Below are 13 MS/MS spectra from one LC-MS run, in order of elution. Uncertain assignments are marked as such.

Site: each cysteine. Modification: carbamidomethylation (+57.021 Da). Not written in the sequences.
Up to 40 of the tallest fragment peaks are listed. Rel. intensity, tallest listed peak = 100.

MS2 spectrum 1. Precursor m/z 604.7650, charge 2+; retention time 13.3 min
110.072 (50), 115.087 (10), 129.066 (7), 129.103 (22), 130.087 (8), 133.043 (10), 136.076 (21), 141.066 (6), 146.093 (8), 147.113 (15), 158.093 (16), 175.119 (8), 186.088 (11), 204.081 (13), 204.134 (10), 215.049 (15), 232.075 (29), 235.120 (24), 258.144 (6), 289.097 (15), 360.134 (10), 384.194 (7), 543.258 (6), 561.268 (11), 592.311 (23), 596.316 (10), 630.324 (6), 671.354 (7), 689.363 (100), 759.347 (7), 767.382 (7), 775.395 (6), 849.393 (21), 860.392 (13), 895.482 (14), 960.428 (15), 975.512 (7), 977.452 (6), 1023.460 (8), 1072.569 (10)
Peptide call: ACQCPPGYQK
Match confidence: confident, 99%
Precursor mass error: +3.3 ppm | Measured neutral mass: 1207.515 Da | Peptide ends: one end was not made by the enzyme
Peak labels: 689.36 (y(6)), 232.08 (b(2)), 592.31 (y(5)), 129.10 (y(1)-H2O), 849.39 (y(7)), 136.08 (imm. Y), 147.11 (y(1)), 289.10 (internal CQ), 960.43 (y(8)-NH3), 204.08 (a(2)), 360.13 (b(3)), 133.04 (imm. C(cam)), 130.09 (y(1)-NH3), 258.14 (y(2)-NH3), 543.26 (internal PPGYQ), 977.45 (y(8))

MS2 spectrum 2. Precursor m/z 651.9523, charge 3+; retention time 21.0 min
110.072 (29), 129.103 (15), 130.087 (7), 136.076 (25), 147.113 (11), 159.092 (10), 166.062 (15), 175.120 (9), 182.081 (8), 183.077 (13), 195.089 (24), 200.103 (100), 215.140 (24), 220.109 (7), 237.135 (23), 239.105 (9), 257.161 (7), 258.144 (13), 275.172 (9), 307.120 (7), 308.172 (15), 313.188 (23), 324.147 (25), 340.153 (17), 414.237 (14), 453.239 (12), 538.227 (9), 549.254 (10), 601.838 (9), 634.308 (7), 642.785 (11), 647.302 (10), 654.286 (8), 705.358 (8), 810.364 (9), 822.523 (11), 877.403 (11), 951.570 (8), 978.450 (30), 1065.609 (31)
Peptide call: GHLWCSTTSNYEQDQK
Match confidence: fairly confident, 90%
Precursor mass error: +1.4 ppm | Measured neutral mass: 1952.835 Da | Peptide ends: one end was not made by the enzyme
Peak labels: 110.07 (imm. H), 136.08 (imm. Y), 195.09 (b(2)), 129.10 (y(1)-H2O), 308.17 (b(3)), 258.14 (y(2)-NH3), 147.11 (y(1)), 647.30 (y(5)), 159.09 (imm. W), 275.17 (y(2)), 810.36 (y(6)), 654.29 (b(5)), 130.09 (y(1)-NH3), 257.16 (y(2)-H2O)

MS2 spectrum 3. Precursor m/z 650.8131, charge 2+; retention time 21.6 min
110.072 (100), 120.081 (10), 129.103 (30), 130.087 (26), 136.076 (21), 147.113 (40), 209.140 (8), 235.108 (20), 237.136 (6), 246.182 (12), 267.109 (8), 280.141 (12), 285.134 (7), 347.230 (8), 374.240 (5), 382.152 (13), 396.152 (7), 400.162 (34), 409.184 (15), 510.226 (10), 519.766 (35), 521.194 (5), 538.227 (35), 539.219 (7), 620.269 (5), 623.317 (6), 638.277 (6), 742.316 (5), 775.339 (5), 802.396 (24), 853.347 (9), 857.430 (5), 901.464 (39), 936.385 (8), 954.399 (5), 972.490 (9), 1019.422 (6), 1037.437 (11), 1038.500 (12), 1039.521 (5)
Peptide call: DFHVD(-h2o)EQTTVK
Match confidence: tentative, 60%
Could also be: DFHVDE(-h2o)QTTVK [doubtful, 20%]; DFHVDEQT(-h2o)TVK [doubtful, 10%]
Measured neutral mass: 1299.612 Da
Peak labels for the leading candidate: 110.07 (imm. H), 147.11 (y(1)), 901.46 (y(8)), 519.77 (y(9)++), 400.16 (b(3)), 129.10 (y(1)-H2O), 130.09 (y(1)-NH3), 802.40 (y(7)), 235.11 (a(2)), 382.15 (b(3)-H2O), 246.18 (y(2)), 1037.44 (b(9)-H2O), 120.08 (imm. F), 853.35 (b(7)), 936.39 (b(8)-H2O), 209.14 (internal HV-CO), 347.23 (y(3)), 285.13 (internal FH), 237.14 (internal HV), 954.40 (b(8))

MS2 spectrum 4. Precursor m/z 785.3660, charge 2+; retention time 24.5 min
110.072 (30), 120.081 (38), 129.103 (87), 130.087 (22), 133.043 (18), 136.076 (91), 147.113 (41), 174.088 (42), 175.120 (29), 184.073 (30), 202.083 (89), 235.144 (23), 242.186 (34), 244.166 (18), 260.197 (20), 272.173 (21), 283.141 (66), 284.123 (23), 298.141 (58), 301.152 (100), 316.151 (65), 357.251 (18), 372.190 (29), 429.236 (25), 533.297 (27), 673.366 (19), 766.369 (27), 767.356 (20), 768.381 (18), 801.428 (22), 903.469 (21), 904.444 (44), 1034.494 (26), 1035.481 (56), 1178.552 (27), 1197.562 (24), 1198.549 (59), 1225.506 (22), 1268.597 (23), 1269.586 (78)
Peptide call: NSVAYMDQQTGN(deam)LK
Match confidence: fairly confident, 95%
Precursor mass error: +2.1 ppm | Measured neutral mass: 1568.717 Da
Peak labels: 301.15 (b(3)), 136.08 (imm. Y), 202.08 (b(2)), 129.10 (y(1)-H2O), 1269.59 (y(11)), 283.14 (b(3)-H2O), 1198.55 (y(10)), 1035.48 (y(9)), 904.44 (y(8)), 174.09 (a(2)), 147.11 (y(1)), 242.19 (y(2)-H2O), 184.07 (b(2)-H2O), 372.19 (b(4)), 533.30 (y(5)), 284.12 (b(3)-NH3), 130.09 (y(1)-NH3), 260.20 (y(2))

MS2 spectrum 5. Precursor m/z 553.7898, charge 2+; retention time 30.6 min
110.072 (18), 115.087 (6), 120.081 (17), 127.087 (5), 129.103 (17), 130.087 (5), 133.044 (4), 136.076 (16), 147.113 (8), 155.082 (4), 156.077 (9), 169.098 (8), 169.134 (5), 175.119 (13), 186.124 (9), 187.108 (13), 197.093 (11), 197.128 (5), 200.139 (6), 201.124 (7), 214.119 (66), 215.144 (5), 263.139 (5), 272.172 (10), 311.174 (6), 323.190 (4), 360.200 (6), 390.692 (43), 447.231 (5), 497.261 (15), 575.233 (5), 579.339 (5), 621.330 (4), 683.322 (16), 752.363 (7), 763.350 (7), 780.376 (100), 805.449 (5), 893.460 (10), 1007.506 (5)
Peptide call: VNLPGEHGQR
Match confidence: confident, 99%
Precursor mass error: +2.0 ppm | Measured neutral mass: 1105.565 Da | Peptide ends: one end was not made by the enzyme
Peak labels: 780.38 (y(7)), 214.12 (b(2)), 390.69 (y(7)++), 110.07 (imm. H), 683.32 (y(6)), 497.26 (y(4)), 175.12 (y(1)), 197.09 (b(2)-NH3), 893.46 (y(8)), 186.12 (a(2)), 763.35 (y(7)-NH3), 360.20 (y(3)), 1007.51 (y(9)), 127.09 (internal PG-CO), 447.23 (y(8)++), 155.08 (internal PG)

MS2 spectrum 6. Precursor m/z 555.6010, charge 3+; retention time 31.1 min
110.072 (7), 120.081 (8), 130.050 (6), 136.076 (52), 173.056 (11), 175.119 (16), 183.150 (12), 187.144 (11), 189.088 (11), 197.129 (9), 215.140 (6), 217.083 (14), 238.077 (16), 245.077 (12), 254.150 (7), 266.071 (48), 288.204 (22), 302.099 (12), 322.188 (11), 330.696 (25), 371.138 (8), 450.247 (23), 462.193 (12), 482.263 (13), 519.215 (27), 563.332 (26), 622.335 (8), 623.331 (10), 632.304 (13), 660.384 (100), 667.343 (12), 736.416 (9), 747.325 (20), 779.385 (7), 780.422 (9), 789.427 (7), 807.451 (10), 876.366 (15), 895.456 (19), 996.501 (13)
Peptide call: QFKCSNE(-h2o)EVAAMIR
Match confidence: doubtful, 25%
Could also be: QFKCS(-h2o)NEEVAAMIR [doubtful, 15%]
Measured neutral mass: 1663.781 Da
Peak labels for the leading candidate: 660.38 (y(6)), 330.70 (y(6)++), 288.20 (y(2)), 747.33 (b(6)-H2O), 175.12 (y(1)), 876.37 (b(7)), 996.50 (y(9)-H2O), 120.08 (imm. F), 789.43 (y(7))

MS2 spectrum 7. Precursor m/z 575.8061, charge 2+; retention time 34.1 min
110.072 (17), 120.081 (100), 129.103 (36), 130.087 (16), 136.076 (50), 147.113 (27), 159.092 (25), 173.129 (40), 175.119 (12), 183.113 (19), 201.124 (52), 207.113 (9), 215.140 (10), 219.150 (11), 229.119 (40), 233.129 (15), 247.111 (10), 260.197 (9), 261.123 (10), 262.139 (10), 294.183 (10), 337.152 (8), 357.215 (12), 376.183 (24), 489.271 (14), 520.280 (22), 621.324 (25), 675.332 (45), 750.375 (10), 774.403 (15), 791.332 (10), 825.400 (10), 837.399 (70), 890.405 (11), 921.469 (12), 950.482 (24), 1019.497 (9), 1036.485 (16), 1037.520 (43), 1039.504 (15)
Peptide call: LSISETYD(-h2o)LK
Match confidence: fairly confident, 90%
Precursor mass error: +5.1 ppm | Measured neutral mass: 1149.598 Da
Peak labels: 837.40 (y(7)), 201.12 (b(2)), 136.08 (imm. Y), 1037.52 (y(9)), 173.13 (a(2)), 129.10 (y(1)-H2O), 147.11 (y(1)), 621.32 (y(5)), 950.48 (y(8)), 520.28 (y(4)), 183.11 (b(2)-H2O), 130.09 (y(1)-NH3), 357.22 (y(3)), 750.38 (y(6)), 260.20 (y(2)), 1019.50 (y(9)-H2O)

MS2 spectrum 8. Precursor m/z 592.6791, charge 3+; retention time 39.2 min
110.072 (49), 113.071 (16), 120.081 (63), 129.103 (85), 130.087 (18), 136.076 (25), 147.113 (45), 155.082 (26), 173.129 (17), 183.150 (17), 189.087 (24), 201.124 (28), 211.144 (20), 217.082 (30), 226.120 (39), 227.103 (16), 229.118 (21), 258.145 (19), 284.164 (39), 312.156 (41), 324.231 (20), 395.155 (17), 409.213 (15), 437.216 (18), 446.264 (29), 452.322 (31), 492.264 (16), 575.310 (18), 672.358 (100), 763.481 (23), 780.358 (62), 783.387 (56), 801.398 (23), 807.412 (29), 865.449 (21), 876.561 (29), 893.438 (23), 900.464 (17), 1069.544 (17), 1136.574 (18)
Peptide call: no reliable match
Measured neutral mass: 1775.015 Da

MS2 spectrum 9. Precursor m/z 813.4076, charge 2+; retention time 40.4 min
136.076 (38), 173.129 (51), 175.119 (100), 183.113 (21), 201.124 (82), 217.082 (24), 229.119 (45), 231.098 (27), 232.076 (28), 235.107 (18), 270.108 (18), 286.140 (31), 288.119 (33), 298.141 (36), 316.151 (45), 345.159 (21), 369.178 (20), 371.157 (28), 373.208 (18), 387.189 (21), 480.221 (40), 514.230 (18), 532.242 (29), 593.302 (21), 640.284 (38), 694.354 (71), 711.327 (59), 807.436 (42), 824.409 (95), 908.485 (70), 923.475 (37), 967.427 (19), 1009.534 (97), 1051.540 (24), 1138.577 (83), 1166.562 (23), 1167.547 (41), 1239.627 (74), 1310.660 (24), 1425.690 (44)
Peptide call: VTDATETTITISW(diox)R
Match confidence: fairly confident, 90%
Precursor mass error: +3.8 ppm | Measured neutral mass: 1624.801 Da
Peak labels: 175.12 (y(1)), 1009.53 (y(8)), 1138.58 (y(9)), 201.12 (b(2)), 1239.63 (y(10)), 694.35 (y(5)), 908.49 (y(7)), 173.13 (a(2)), 316.15 (b(3)), 1425.69 (y(12)), 807.44 (y(6)), 480.22 (y(3)), 298.14 (b(3)-H2O), 288.12 (internal TDA), 231.10 (internal TE), 1310.66 (y(11)), 217.08 (internal TD), 183.11 (b(2)-H2O), 387.19 (b(4)), 593.30 (y(4)), 369.18 (b(4)-H2O), 270.11 (internal TDA-H2O)

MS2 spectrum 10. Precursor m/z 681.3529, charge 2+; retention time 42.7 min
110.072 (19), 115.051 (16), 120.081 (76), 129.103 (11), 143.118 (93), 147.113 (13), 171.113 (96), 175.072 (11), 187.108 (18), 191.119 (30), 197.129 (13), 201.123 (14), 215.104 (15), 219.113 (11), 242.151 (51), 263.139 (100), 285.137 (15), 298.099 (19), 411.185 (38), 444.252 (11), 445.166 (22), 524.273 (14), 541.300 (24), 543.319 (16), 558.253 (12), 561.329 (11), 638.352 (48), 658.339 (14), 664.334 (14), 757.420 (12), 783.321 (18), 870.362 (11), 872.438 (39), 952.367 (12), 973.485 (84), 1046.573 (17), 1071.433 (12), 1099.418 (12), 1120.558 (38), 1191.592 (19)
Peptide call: GLAFTDVDVD(-h2o)SIK
Match confidence: tentative, 60%
Could also be: GLAFTDVD(-h2o)VDSIK [doubtful, 15%]; GLAFTDVDVDS(-h2o)IK [doubtful, 15%]
Measured neutral mass: 1360.691 Da
Peak labels for the leading candidate: 171.11 (b(2)), 143.12 (a(2)), 973.49 (y(9)), 120.08 (imm. F), 242.15 (b(3)), 872.44 (y(8)), 411.19 (internal VDVD(-h2o)), 1120.56 (y(10)), 191.12 (internal AF-CO), 1191.59 (y(11)), 187.11 (internal DV-CO), 543.32 (y(5)), 215.10 (internal DV), 658.34 (y(6)), 201.12 (internal SI), 147.11 (y(1)), 757.42 (y(7)), 129.10 (y(1)-H2O), 219.11 (internal AF), 444.25 (y(4))

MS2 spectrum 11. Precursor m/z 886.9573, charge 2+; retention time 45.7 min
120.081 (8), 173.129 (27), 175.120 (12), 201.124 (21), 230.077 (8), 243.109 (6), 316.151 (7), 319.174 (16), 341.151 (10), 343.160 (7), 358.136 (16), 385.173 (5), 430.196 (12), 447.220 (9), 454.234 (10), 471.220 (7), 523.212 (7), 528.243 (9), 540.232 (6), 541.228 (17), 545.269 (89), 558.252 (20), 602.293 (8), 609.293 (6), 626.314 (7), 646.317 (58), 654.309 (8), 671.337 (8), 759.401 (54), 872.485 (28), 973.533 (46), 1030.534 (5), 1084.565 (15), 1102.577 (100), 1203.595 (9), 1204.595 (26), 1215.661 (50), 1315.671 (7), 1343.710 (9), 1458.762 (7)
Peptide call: SLN(deam)NQIETLLTPEGSR
Match confidence: fairly confident, 90%
Could also be: SLNN(deam)QIETLLTPEGSR [doubtful, 5%]
Precursor mass error: +2.7 ppm | Measured neutral mass: 1771.900 Da
Peak labels for the leading candidate: 1102.58 (y(10)), 545.27 (y(5)), 646.32 (y(6)), 759.40 (y(7)), 1215.66 (y(11)), 973.53 (y(9)), 872.49 (y(8)), 173.13 (a(2)), 201.12 (b(2)), 558.25 (b(5)), 541.23 (b(5)-NH3), 358.14 (internal N(deam)NQ), 319.17 (y(3)), 1084.57 (y(10)-H2O), 430.20 (b(4)), 175.12 (y(1)), 1343.71 (y(12)), 528.24 (y(5)-NH3), 230.08 (internal N(deam)N), 654.31 (b(6)-NH3), 671.34 (b(6)), 471.22 (internal LN(deam)NQ), 343.16 (internal LN(deam)N), 316.15 (b(3)), 243.11 (internal NQ), 385.17 (internal TPEG)

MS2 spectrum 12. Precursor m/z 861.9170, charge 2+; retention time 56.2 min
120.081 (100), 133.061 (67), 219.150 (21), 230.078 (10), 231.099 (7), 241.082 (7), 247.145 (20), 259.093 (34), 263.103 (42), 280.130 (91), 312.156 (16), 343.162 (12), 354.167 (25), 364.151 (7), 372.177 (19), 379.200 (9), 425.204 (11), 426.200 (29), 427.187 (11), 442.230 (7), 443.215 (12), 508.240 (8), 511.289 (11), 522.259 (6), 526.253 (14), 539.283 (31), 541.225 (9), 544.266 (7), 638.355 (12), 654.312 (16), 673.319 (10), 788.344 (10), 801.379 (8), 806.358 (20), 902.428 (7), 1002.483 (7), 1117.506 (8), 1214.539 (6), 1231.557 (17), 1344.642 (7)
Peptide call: EELATFDPVDNIVFN
Match confidence: confident, 99%
Precursor mass error: +2.7 ppm | Measured neutral mass: 1721.819 Da | Peptide ends: one end was not made by the enzyme
Peak labels: 120.08 (imm. F), 280.13 (y(2)), 133.06 (y(1)), 263.10 (y(2)-NH3), 259.09 (b(2)), 539.28 (internal PVDNI), 426.20 (internal PVDN), 354.17 (b(3)-H2O), 219.15 (internal VF-CO), 247.15 (internal VF), 806.36 (b(7)), 372.18 (b(3)), 1231.56 (b(11)), 312.16 (internal DPV), 526.25 (b(5)-H2O), 343.16 (internal DNI), 443.22 (b(4)), 638.36 (internal PVDNIV), 425.20 (b(4)-H2O), 427.19 (internal DPVD), 230.08 (internal DN), 673.32 (b(6)-H2O), 788.34 (b(7)-H2O), 379.20 (y(3)), 1117.51 (b(10)), 1344.64 (b(12)), 231.10 (a(2)), 442.23 (internal VDNI), 364.15 (internal TFD), 1002.48 (b(9)), 544.27 (b(5)), 241.08 (b(2)-H2O), 1214.54 (b(11)-NH3)

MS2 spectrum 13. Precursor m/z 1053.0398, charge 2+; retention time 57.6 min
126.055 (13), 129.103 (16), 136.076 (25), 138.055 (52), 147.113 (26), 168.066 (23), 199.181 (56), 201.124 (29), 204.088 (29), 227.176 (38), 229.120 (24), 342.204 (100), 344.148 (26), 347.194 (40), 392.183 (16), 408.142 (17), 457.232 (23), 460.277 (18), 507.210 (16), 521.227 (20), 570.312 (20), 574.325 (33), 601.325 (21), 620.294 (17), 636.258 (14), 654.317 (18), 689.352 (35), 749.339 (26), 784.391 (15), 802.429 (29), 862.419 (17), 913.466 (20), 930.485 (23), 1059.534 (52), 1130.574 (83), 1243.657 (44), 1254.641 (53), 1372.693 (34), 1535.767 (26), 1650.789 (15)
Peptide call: LLDLDYELAEQLDNIAEK
Match confidence: confident, 99%
Precursor mass error: +3.5 ppm | Measured neutral mass: 2104.065 Da | Peptide ends: one end was not made by the enzyme
Peak labels: 342.20 (b(3)), 1130.57 (y(10)), 199.18 (a(2)), 1059.53 (y(9)), 1243.66 (y(11)), 347.19 (y(3)), 227.18 (b(2)), 689.35 (y(6)), 1372.69 (y(12)), 574.33 (y(5)), 802.43 (y(7)), 201.12 (internal LD-CO), 1535.77 (y(13)), 147.11 (y(1)), 344.15 (internal DLD), 136.08 (imm. Y), 229.12 (internal LD), 930.49 (y(8)), 457.23 (internal LDLD), 521.23 (internal LDYE), 570.31 (b(5)), 913.47 (y(8)-NH3), 460.28 (y(4)), 408.14 (internal DYE), 862.42 (b(7)), 129.10 (y(1)-H2O), 507.21 (internal DLDY), 392.18 (internal LDY), 1650.79 (y(14))

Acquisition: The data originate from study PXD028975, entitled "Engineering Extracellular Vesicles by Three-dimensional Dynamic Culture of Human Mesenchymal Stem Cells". The sample under study is from Homo sapiens. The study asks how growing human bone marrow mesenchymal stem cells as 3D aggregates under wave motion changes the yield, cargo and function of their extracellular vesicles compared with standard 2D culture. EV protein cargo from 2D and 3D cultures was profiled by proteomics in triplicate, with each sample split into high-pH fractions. Experimental condition: strain: primary bone marrow mesenchymal stem cells; material: extracellular vesicles from conditioned medium; treatment: 3D dynamic aggregate culture; medium: alpha-MEM with 10% EV-depleted fetal bovine serum; extract: PEG precipitation, S-trap digest, high pH reversed-phase fractionation. Protein digestion was performed with trypsin. The instrument used was Q Exactive HF.